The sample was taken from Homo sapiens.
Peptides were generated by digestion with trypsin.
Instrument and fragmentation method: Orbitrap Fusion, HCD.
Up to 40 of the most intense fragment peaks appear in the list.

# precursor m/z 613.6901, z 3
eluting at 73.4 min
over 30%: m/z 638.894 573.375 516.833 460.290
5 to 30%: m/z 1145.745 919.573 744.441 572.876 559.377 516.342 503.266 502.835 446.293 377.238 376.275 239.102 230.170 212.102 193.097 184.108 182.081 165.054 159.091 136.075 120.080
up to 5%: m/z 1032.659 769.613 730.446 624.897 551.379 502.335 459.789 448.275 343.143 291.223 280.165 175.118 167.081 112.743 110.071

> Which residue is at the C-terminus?
Y, tyrosine.

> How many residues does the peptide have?
12 amino acid residues.

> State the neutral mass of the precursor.
1838.048 Da, where the mass equals 3 times (m/z − 1.00728).

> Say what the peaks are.
F immonium = 120.080 | Y immonium = 136.075 | y1 = 182.081 | internal-PN-CO = 184.108 | internal-PN = 212.102 | intact tag = 230.170 | y2 = 239.102 | internal-MPN = 343.143 | b1 = 377.238 | b4(2+) = 460.290 | b5(2+) = 516.833 | b6(2+) = 573.375 | b7(2+) = 638.894 | b9(2+) = 744.441 | b4 = 919.573 | b5 = 1032.659 | b6 = 1145.745

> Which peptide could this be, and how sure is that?
[+229.1629]-FK[+229.1629]GQILMPNIGY, 99%

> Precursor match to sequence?
The mass error is -2.5 ppm, as the calculated m/z is 613.6916.

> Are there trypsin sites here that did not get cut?
The sequence shows 1: after K2.

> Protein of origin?
Large ribosomal subunit protein eL32 (RPL32, P62910), residues 49 to 60.

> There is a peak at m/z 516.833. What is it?
m/z 516.833 is labelled b5(2+), which refers to the first 5 residues (FKGQI), charge 2+.